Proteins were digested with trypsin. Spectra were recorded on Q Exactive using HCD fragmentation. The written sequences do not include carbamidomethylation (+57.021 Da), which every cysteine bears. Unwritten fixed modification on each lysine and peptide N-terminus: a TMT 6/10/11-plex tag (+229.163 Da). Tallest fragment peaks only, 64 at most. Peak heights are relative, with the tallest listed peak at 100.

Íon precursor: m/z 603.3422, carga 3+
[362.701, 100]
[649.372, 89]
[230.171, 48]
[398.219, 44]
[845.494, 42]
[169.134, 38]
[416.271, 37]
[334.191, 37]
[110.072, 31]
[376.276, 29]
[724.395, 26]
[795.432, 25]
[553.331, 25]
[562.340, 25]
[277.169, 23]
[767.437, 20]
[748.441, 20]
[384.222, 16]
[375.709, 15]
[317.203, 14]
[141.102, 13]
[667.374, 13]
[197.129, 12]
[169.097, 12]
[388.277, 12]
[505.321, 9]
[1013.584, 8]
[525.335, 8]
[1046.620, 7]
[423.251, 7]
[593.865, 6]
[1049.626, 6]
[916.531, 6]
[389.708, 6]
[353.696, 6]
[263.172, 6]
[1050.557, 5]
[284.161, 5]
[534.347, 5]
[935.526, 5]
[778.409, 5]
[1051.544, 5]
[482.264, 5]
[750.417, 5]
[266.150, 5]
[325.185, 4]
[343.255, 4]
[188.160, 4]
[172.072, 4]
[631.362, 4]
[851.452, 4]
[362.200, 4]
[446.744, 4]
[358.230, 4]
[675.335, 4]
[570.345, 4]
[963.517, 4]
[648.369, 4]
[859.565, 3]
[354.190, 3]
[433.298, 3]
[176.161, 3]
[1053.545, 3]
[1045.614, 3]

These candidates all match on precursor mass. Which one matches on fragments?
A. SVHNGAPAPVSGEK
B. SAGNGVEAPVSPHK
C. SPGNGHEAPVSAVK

A
Looking at matched b and y ions, we get 22 for A, 2 for B and 2 for C.

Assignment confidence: 0.99
Marked peaks: b5 2+ at 362.701, y4 at 649.372, whole tag at 230.171, b6 2+ at 398.219, y6 at 845.494, int(PV-CO) at 169.134, b2 at 416.271, b4 2+ at 334.191, imm H at 110.072, y1 at 376.276, b5 at 724.395, b6 at 795.432, b3 at 553.331, y3 at 562.340, b3 2+ at 277.169, a6 at 767.437, y5 at 748.441, b1 at 317.203, int(AP-CO) at 141.102, b4 at 667.374, int(PV) at 197.129, int(AP) at 169.097, a2 at 388.277, y2 at 505.321, y8 at 1013.584, a3 at 525.335, y6 2+ at 423.251, y7 at 916.531, b6-NH3 2+ at 389.708, b5-H2O 2+ at 353.696, int(PVS) at 284.161, a8 at 935.526, b6-NH3 at 778.409, b8 2+ at 482.264, int(PAP) at 266.150, int(NG) at 172.072, y4-H2O at 631.362, b7 2+ at 446.744, b8 at 963.517, b5-NH3 2+ at 354.190